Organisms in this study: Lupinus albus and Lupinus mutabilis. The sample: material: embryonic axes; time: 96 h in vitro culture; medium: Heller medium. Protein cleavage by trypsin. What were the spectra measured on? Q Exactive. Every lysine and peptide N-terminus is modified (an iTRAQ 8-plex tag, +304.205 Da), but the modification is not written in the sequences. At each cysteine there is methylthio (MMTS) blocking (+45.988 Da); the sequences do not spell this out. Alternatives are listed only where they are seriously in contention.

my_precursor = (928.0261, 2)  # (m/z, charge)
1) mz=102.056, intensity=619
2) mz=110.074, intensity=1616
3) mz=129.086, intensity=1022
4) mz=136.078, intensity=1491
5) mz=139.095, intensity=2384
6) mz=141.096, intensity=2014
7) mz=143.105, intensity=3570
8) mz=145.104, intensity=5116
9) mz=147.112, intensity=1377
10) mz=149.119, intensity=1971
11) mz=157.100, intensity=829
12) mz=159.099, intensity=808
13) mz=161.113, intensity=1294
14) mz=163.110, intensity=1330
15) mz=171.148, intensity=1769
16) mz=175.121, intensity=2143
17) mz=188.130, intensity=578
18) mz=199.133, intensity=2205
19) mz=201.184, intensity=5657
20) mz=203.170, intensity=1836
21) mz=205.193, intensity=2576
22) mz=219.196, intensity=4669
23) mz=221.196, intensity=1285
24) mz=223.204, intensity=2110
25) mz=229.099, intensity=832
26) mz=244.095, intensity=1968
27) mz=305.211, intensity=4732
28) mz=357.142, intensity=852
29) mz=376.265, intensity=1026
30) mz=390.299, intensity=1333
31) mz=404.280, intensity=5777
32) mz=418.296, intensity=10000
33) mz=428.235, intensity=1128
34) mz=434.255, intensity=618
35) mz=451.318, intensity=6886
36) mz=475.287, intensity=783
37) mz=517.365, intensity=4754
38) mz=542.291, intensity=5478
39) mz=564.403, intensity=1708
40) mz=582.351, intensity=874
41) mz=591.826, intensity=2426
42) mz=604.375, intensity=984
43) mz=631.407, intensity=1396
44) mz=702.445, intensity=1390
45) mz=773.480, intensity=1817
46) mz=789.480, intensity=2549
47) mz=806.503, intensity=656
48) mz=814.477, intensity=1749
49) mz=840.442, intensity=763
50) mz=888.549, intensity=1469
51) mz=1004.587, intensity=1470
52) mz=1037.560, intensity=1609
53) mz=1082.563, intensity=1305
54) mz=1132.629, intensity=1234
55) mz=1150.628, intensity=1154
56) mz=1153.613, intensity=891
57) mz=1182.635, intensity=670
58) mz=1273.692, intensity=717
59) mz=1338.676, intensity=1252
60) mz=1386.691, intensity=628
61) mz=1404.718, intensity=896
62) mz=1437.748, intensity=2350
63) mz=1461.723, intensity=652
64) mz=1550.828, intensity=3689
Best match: IVNAALEEEMK
Confidence: very strong, 99%
Elemental formula: C67[13C]14H139N19[15N]2O25S | Calculated monoisotopic mass: 1854.0382 Da | Precursor error: -0.3 ppm | Explained intensity: 32% | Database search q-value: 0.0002 | Protein: Protein BOLA2 (LLUT_LOCUS7703, A0AAV1WBS2) | Location: 54-64 | Neutral mass: 1854.038 Da | Order taken from the database: L6-E7
Peak labels:
| m/z | ion |
|---|---|
| 418.30 | b1 |
| 451.32 | y1 |
| 517.37 | b2 |
| 305.21 | intact tag |
| 1437.75 | y10 |
| 773.48 | b5 |
| 631.41 | b3 |
| 702.45 | b4 |
| 390.30 | a1 |
| 1082.56 | y6 |
| 1338.68 | y9 |
| 1404.72 | b10 |
| 1153.61 | y7 |
| 582.35 | y2 |
| 840.44 | y4 |
| 1273.69 | b9 |
| 102.06 | E immonium |